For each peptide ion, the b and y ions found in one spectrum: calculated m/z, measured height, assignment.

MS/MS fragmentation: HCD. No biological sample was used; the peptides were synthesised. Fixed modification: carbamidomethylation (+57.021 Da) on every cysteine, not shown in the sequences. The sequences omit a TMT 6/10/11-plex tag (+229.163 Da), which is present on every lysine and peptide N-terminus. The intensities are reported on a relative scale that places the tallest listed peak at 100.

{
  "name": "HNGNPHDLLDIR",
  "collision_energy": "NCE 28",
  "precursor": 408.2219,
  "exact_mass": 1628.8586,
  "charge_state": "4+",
  "mz_values": [175.119, 184.118, 241.140, 269.650, 288.203, 296.154, 326.672, 334.497, 367.229, 372.191, 375.198, 403.230, 441.246, 443.728, 448.228, 481.272, 489.772, 501.241, 516.314, 538.294, 557.783, 575.304, 629.398, 652.336, 744.425, 881.484],
  "intensity_values": [10, 12, 11, 9, 100, 10, 20, 58, 19, 7, 6, 25, 4, 4, 4, 2, 8, 39, 18, 2, 7, 2, 9, 11, 10, 1],
  "ann": ["y_1", "b_1^2", "b_2^2", "b_3^2", "y_2", "b_6^3", "b_4^2", "b_7^3", "b_1", "b_8^3", "b_5^2", "y_3", "y_7^2", "b_6^2", "b_10^3", "b_2", "y_8^2", "b_7^2", "y_4", "b_3", "b_8^2", "y_10^2", "y_5", "b_4", "y_6", "y_7"]
}

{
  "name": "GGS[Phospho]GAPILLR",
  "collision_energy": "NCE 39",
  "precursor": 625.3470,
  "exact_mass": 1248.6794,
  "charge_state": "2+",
  "mz_values": [175.119, 287.192, 288.203, 344.213, 401.287, 511.211, 568.233, 611.424, 639.270, 682.461, 739.482, 849.407, 962.491],
  "intensity_values": [100, 10, 12, 13, 11, 3, 3, 33, 36, 6, 32, 8, 3],
  "ann": ["y_1", "b_1", "y_2", "b_2", "y_3", "b_3", "b_4", "y_5", "b_5", "y_6", "y_7", "b_7", "b_8"]
}

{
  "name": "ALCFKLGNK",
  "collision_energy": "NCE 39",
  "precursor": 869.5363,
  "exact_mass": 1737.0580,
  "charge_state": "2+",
  "mz_values": [301.207, 376.276, 414.291, 490.319, 509.345, 539.828, 547.340, 574.322, 582.879, 596.370, 624.881, 660.424, 662.894, 681.902, 719.436, 721.390, 1017.682, 1078.648, 1164.750, 1191.732, 1248.754, 1324.781, 1362.797, 1437.865],
  "intensity_values": [100, 64, 52, 20, 10, 13, 73, 48, 14, 10, 4, 55, 13, 8, 18, 21, 21, 40, 14, 16, 9, 15, 9, 11],
  "ann": ["b_1", "y_1", "b_2", "y_2", "y_5^2", "b_5^2", "y_3", "b_3", "y_6^2", "b_6^2", "b_7^2", "y_4", "y_7^2", "b_8^2", "y_8^2", "b_4", "y_5", "b_5", "y_6", "b_6", "b_7", "y_7", "b_8", "y_8"]
}

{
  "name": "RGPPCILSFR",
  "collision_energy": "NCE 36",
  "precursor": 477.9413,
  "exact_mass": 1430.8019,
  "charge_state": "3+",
  "mz_values": [175.119, 193.639, 222.150, 261.655, 270.676, 319.203, 322.187, 386.271, 399.218, 409.219, 443.293, 446.739, 455.760, 495.266, 512.302, 522.303, 555.818, 629.352, 635.388, 795.418, 797.429, 892.471, 910.513, 989.524, 1023.597, 1046.545, 1110.629],
  "intensity_values": [75, 18, 16, 3, 15, 28, 11, 10, 63, 56, 6, 8, 49, 15, 49, 100, 56, 12, 56, 42, 11, 43, 8, 15, 2, 14, 4],
  "ann": ["y_1", "b_1^2", "b_2^2", "y_4^2", "b_3^2", "b_4^2", "y_2", "b_1", "b_5^2", "y_3", "b_2", "y_7^2", "b_6^2", "y_8^2", "b_7^2", "y_4", "b_8^2", "b_9^2", "y_5", "y_6", "b_5", "y_7", "b_6", "y_8", "b_7", "y_9", "b_8"]
}

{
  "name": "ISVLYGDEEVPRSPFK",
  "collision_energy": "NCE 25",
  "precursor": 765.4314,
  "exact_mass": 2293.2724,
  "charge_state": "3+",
  "mz_values": [343.254, 376.276, 430.286, 480.795, 529.355, 530.329, 594.851, 620.397, 642.439, 659.372, 707.429, 745.396, 794.433, 805.502, 826.928, 883.470, 933.004, 976.520, 977.551, 1106.593, 1235.636],
  "intensity_values": [27, 8, 5, 10, 7, 57, 21, 9, 7, 100, 9, 19, 6, 7, 12, 15, 5, 29, 39, 5, 11],
  "ann": ["b_1", "y_1", "b_2", "y_6^2", "b_3", "y_7^2", "y_8^2", "y_3", "b_4", "y_9^2", "y_4", "y_11^2", "b_12^2", "b_5", "y_12^2", "y_13^2", "y_14^2", "y_15^2", "b_7", "b_8", "b_9"]
}